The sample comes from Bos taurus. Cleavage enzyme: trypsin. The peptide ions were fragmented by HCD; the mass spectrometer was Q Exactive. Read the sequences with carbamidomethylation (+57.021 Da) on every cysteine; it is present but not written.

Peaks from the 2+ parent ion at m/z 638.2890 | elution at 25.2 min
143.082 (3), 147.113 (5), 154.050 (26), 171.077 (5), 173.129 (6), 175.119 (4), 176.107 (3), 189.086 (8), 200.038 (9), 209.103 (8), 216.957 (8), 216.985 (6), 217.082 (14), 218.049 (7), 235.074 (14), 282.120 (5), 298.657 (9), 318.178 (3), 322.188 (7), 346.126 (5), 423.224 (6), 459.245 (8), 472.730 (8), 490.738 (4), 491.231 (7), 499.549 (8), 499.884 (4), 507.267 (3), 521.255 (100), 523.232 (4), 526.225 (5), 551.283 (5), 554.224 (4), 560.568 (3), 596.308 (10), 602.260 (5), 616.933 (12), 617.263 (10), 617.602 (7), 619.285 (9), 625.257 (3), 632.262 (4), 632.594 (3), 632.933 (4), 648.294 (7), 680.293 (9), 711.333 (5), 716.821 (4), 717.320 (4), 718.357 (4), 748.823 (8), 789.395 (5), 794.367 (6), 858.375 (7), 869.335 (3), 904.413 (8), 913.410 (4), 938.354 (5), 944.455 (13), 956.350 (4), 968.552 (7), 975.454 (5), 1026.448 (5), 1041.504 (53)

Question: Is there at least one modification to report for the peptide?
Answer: Yes, modified as follows: oxidation on M2.

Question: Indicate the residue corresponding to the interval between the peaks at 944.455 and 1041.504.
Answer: Gap of 97.049 observed, consistent with residue mass 97.053 for proline (P).

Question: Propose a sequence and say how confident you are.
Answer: SM[Oxidation]PPLDQPSCK
Assignment confidence: 99%

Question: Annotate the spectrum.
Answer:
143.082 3 unknown
147.113 5 y1
154.050 26 unknown
171.077 5 b2-64
173.129 6 unknown
175.119 4 unknown
176.107 3 unknown
189.086 8 unknown
200.038 9 unknown
209.103 8 unknown
216.957 8 unknown
216.985 6 unknown
217.082 14 unknown
218.049 7 unknown
235.074 14 b2
282.120 5 unknown
298.657 9 unknown
318.178 3 unknown
322.188 7 unknown
346.126 5 unknown
423.224 6 int(PPLD)
459.245 8 unknown
472.730 8 y8^2
490.738 4 unknown
491.231 7 y4
499.549 8 unknown
499.884 4 unknown
507.267 3 unknown
521.255 100 y9^2
523.232 4 unknown
526.225 5 unknown
551.283 5 int(PPLDQ)
554.224 4 unknown
560.568 3 unknown
596.308 10 unknown
602.260 5 y5-17
616.933 12 unknown
617.263 10 unknown
617.602 7 unknown
619.285 9 y5
625.257 3 unknown
632.262 4 unknown
632.594 3 unknown
632.933 4 unknown
648.294 7 unknown
680.293 9 unknown
711.333 5 unknown
716.821 4 unknown
717.320 4 unknown
718.357 4 unknown
748.823 8 unknown
789.395 5 unknown
794.367 6 unknown
858.375 7 unknown
869.335 3 unknown
904.413 8 unknown
913.410 4 unknown
938.354 5 unknown
944.455 13 y8
956.350 4 unknown
968.552 7 unknown
975.454 5 unknown
1026.448 5 unknown
1041.504 53 y9

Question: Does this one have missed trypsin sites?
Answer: Missed cleavages: none.

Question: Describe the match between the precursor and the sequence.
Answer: Calculated m/z: 638.2890; error: 0.0 ppm.

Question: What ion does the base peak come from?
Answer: The annotation at m/z 521.255 is y9^2, which stands for the last 9 residues (PPLDQPSCK), charge 2+.

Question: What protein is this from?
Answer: Endophilin-A2 (SH3GL1, Q2KJA1), residues 302 to 312.